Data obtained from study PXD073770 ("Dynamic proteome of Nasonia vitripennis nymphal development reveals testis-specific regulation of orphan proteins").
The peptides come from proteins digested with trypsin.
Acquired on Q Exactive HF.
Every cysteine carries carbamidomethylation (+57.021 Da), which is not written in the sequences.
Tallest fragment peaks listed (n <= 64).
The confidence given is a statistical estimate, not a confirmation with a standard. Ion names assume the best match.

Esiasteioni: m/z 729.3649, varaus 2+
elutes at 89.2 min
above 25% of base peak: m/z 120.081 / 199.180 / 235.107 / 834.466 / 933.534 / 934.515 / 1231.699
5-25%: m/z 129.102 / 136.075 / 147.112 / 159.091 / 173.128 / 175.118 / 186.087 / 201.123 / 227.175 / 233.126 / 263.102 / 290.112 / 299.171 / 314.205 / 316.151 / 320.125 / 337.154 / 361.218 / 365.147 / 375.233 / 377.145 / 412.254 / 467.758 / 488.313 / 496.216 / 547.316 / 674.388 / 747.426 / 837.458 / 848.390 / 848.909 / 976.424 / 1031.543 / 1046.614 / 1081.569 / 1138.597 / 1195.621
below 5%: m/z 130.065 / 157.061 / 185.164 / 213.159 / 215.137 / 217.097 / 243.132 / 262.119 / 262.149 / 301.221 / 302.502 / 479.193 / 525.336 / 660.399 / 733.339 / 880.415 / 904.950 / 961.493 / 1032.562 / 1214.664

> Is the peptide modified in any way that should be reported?
None.

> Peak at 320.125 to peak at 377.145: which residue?
With a residue mass of 57.021, glycine (G) matches the gap of 57.020.

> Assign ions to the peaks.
{"y1 +R": 175.118, "y2 +S": 262.149, "y3 +L": 375.233, "y4 +L": 488.313, "y5 +W": 674.388, "y6 +Y": 837.458, "y7 +P": 934.515, "y7^2": 467.758, "y8 +F": 1081.569, "y9 +G": 1138.597, "y10 +G": 1195.621, "b2 +DF": 263.102, "b3 +G": 320.125, "b4 +G": 377.145, "a2": 235.107, "internal LS-CO": 173.128, "internal LS": 201.123, "internal FGG": 262.119, "internal LLS": 314.205, "imm F": 120.081, "imm Y": 136.075, "imm W": 159.091}

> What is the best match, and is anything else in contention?
DFGGFPYWLLSR
Est. probability: 99%
Competing matches: nothing close
Likely also present: LIGQIVSSITASLR, charge 2, m/z 729.44; its peaks: b2 227.175, b4 412.254, b5 525.336, y5 547.316, y6 660.399, y8 834.466, y9 933.534, y10 1046.614, y12 1231.699